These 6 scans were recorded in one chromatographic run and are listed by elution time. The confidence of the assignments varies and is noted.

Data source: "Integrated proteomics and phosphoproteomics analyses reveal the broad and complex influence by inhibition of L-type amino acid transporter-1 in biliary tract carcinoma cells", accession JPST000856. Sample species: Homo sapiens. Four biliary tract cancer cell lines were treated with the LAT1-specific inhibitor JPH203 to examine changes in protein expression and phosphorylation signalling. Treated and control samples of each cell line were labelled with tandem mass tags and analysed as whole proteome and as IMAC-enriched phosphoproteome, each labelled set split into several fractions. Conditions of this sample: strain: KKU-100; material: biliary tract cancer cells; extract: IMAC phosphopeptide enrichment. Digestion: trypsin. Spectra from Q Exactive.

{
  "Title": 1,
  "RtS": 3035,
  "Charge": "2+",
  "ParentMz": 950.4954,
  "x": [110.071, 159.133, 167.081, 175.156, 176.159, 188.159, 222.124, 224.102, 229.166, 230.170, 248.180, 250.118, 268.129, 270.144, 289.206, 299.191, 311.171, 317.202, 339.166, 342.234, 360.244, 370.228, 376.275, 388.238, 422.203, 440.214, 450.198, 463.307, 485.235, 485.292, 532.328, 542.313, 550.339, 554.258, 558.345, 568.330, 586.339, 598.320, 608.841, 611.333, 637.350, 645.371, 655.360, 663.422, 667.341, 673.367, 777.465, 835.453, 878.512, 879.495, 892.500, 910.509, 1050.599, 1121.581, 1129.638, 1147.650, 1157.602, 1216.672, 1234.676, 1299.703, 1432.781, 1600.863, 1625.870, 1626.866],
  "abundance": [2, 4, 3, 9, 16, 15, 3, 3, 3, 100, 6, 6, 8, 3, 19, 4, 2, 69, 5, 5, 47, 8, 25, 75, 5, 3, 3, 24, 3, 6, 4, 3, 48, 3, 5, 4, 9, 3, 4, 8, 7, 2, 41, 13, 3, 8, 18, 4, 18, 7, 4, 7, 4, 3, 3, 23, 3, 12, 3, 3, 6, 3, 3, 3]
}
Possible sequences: {"(+229.16)-SAPTS(+79.97)PTATNISSK(+229.16)": "99%"}
Ions assigned: 230.17 whole tag, 270.14 internal-APT, 289.21 a1, 317.20 b1, 360.24 a2, 370.23 b2-H2O, 376.28 y1, 388.24 b2, 463.31 y2, 485.24 internal-PTATN, 485.29 b3, 532.33 y3-H2O, 550.34 y3, 558.35 a4, 568.33 b4-H2O, 586.34 b4, 598.32 internal-PTATNI, 608.84 y10-H3PO4^2, 655.36 b5-H3PO4, 663.42 y4, 777.47 y5, 878.51 y6, 1050.60 y8, 1129.64 y9-H2O, 1147.65 y9, 1216.67 y10-H3PO4

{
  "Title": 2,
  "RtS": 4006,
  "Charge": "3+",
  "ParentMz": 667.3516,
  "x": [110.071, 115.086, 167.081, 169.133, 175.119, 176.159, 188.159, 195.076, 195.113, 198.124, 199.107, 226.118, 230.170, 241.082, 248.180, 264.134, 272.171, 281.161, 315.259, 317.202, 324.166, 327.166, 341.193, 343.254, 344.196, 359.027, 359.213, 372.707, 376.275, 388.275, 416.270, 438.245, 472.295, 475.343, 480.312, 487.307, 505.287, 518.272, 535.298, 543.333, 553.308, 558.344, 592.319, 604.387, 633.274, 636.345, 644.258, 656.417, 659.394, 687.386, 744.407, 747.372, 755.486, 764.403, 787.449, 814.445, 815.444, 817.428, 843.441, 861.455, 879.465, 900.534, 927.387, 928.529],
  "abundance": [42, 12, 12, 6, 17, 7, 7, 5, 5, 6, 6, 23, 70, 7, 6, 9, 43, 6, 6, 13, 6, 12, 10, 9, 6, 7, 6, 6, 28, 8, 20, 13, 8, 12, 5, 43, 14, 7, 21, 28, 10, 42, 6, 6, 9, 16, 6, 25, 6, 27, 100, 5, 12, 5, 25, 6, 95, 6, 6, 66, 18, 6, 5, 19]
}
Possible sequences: {"(+229.16)-SVAAEGALLPQTPPS(+79.97)PR": "99%"}
Ions assigned: 175.12 y1, 195.11 internal-PP, 198.12 internal-PQ-CO, 199.11 internal-TP, 226.12 internal-PQ, 230.17 whole tag, 272.17 y2, 317.20 b1, 327.17 internal-PQT, 341.19 y3-H3PO4, 388.28 a2, 416.27 b2, 438.25 y4-H3PO4, 487.31 b3, 535.30 y5-H3PO4, 558.34 b4, 633.27 y5, 636.35 y6-H3PO4, 659.39 a5, 687.39 b5, 744.41 b6, 764.40 y7-H3PO4, 787.45 a7, 815.44 b7, 861.46 y8-H3PO4, 900.53 a8, 928.53 b8

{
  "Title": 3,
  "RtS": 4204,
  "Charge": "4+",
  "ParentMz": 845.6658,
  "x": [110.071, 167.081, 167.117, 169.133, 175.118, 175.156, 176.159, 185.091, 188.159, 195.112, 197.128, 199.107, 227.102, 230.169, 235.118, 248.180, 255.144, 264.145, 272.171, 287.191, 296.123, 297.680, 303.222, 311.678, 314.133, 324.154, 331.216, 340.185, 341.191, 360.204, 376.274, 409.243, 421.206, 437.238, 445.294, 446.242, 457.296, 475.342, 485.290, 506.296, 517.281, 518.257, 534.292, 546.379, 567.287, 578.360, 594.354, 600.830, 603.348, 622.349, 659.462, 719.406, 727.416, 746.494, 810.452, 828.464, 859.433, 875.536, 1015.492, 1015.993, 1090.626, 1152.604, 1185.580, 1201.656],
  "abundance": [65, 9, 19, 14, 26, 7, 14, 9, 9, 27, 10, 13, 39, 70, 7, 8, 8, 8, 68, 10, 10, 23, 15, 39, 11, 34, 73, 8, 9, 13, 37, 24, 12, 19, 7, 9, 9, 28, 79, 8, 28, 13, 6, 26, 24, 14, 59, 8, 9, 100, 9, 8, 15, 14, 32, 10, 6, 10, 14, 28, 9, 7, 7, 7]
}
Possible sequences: {"(+229.16)-TPGHPPPPEIPSELGAC(+57.02)DFEK(+229.16)PES(+79.97)PR": "90%"}
Ions assigned: 110.07 immonium H, 167.08 internal-PS-H2O, 167.12 internal-PP-CO, 175.12 y1, 185.09 internal-PS, 195.11 internal-PP, 199.11 internal-PE-CO, 227.10 internal-PE, 230.17 whole tag, 235.12 internal-HP, 255.14 y2-NH3, 272.17 y2, 296.12 internal-PSE-H2O, 303.22 a1, 311.68 b4^2, 314.13 internal-PSE, 324.15 internal-PPE, 331.22 b1, 340.19 internal-PEI, 341.19 y3-H3PO4, 360.20 b5^2, 421.21 internal-PPPE, 437.24 internal-PPEI, 457.30 a3, 485.29 b3, 518.26 internal-PPPPE, 534.29 internal-PPPEI, 567.29 y5-H3PO4, 594.35 a4, 600.83 y8-H3PO4^2, 622.35 b4, 719.41 b5, 1015.49 y16-H3PO4^2, 1015.99 y16-H3PO4^2 iso1

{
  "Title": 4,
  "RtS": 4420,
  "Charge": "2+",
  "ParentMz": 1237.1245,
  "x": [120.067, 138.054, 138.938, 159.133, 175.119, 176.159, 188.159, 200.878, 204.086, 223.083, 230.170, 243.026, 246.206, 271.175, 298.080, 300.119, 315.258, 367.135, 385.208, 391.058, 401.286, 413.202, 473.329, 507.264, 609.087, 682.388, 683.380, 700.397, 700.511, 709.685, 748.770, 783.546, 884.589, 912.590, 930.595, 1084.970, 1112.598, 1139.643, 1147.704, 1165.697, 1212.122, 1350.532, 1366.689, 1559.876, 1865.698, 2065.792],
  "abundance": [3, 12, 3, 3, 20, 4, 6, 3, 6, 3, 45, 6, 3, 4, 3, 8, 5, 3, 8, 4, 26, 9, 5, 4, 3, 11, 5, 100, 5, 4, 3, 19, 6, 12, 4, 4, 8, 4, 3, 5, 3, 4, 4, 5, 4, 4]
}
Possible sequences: {"(+229.16)-IK(+229.16)TEPS(+79.97)S(+79.97)PLSDPSDIIR": "75%", "(+229.16)-IK(+229.16)T(+79.97)EPSS(+79.97)PLSDPSDIIR": "10%"}
The peaks do not settle the modification site.
Ions assigned under the best match: 175.12 y1, 230.17 whole tag, 271.18 y2-NH3, 300.12 internal-SDP, 315.26 a1, 401.29 y3, 413.20 internal-PLSD, 682.39 y6-H2O, 700.40 y6, 700.51 b2, 783.55 b3-H2O, 912.59 b4-H2O, 930.60 b4, 1112.60 y10

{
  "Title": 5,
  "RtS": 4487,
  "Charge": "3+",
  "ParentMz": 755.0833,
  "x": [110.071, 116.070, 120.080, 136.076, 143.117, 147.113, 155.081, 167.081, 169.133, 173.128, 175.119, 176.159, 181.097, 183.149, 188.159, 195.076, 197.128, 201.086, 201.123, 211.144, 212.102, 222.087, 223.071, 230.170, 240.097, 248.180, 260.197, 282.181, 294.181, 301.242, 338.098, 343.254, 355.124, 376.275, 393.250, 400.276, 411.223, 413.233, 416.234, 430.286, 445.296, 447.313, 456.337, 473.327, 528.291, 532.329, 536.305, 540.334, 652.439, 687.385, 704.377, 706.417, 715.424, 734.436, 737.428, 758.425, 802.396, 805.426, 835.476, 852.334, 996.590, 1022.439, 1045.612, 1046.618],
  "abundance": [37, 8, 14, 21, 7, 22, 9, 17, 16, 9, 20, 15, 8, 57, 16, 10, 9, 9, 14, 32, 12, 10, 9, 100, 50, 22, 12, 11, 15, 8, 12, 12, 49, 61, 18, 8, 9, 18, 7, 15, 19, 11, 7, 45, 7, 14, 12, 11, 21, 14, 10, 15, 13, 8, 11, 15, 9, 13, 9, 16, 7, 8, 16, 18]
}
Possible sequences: {"(+229.16)-LLLS(+79.97)VLPQHVAM(+15.99)EMK(+229.16)": "30%", "(+229.16)-LLLS(+79.97)VLPQHVAMEM(+15.99)K(+229.16)": "15%", "(+229.16)-EGLSLFGILNRC(+57.02)HC(+57.02)K(+229.16) as its M+1 isotope": "10%"}
Ions assigned under the best match: 110.07 immonium H, 230.17 whole tag, 343.25 b1, 376.28 y1, 456.34 b2, 805.43 b12-H2O^2, 835.48 b5, 1045.61 b7, 1046.62 b7 iso1

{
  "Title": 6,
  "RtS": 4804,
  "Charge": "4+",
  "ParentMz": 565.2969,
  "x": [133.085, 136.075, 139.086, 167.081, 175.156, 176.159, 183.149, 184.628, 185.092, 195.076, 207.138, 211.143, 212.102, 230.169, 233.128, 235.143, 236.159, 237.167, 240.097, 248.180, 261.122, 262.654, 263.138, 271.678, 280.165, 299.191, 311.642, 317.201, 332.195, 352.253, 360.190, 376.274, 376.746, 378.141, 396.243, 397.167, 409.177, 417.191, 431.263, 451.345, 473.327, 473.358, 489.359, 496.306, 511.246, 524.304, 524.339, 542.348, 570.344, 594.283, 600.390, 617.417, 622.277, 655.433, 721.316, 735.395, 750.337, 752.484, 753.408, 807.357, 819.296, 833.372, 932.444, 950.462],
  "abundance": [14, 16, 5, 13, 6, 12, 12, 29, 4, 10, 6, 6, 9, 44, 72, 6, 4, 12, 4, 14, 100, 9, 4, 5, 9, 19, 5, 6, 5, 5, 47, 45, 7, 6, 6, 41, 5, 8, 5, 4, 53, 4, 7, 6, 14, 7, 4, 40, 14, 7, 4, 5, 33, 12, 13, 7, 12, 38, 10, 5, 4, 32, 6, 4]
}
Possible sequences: {"(+229.16)-S(+79.97)PQQTVPYVVPLS(+79.97)PK(+229.16)": "99%"}
Ions assigned: 136.08 immonium Y, 183.15 internal-PL-CO, 211.14 internal-PL, 230.17 whole tag, 233.13 internal-PY-CO, 235.14 internal-YV-CO, 237.17 y2^2, 261.12 internal-PY, 263.14 internal-YV, 271.68 y3-H3PO4^2, 360.19 internal-VPY, 376.27 y1, 376.75 y5-H3PO4^2, 378.14 internal-PLS(+79.97), 396.24 b2-H3PO4, 397.17 b1, 473.33 y2, 524.30 b3-H3PO4, 542.35 y3-H3PO4, 594.28 a3, 622.28 b3, 655.43 y4-H3PO4, 735.40 y4-H2O, 750.34 b4, 752.48 y5-H3PO4, 753.41 y4, 833.37 b5-H2O, 932.44 b6-H2O